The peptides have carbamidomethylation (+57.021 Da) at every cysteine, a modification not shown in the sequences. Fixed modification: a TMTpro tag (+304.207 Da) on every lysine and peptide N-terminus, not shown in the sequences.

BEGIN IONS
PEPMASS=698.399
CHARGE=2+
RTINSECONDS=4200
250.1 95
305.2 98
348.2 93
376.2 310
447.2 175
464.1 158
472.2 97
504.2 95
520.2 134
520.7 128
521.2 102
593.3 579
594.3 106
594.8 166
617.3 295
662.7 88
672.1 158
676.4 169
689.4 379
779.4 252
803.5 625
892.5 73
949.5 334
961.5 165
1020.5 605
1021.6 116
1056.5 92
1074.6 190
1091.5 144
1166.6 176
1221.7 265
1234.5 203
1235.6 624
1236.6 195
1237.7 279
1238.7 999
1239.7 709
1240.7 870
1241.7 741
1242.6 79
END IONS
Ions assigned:
593.3 → y5
779.4 → y7 +GE
892.5 → y8 +I
949.5 → y9 +G
1020.5 → y10 +A
376.2 → b1 +A
447.2 → b2 +A
504.2 → b3 +G
617.3 → b4 +I
803.5 → b6 +GE
961.5 → b8 +GT
1074.6 → b9 +I
1221.7 → b10 +F
305.2 → y2-NH3
1056.5 → b9-H2O
348.2 → a1
689.4 → p-H2O 2+
594.3 → y5 M+1
1021.6 → y10 M+1
Proposed peptides:
* AAGIGEGTIFR - 0.99
Elemental formula: C56[13C]7H103N15[15N]2O18
Calculated mass: 1394.7843 Da
Matched intensity: 43%
Cleavages seen: 8 of 10
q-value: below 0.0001
Protein match: Transcriptional regulator, TetR family (KY5_6250, A0A291QI83)
Taxon: Streptomyces formicae
Measured neutral mass: 1394.783 Da
Residues the ladder does not order: G5-E6, G7-T8

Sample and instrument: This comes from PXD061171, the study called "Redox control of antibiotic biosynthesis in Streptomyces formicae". The sample was obtained from Streptomyces formicae. Recorded for this sample: material: whole-cell biomass; medium: SFM agar; time: 5 days growth. Proteins were subjected to digestion with trypsin. Peptides were fragmented with CID and the spectra were recorded on Orbitrap Eclipse. The fragment scans are low resolution (about ±0.5 m/z).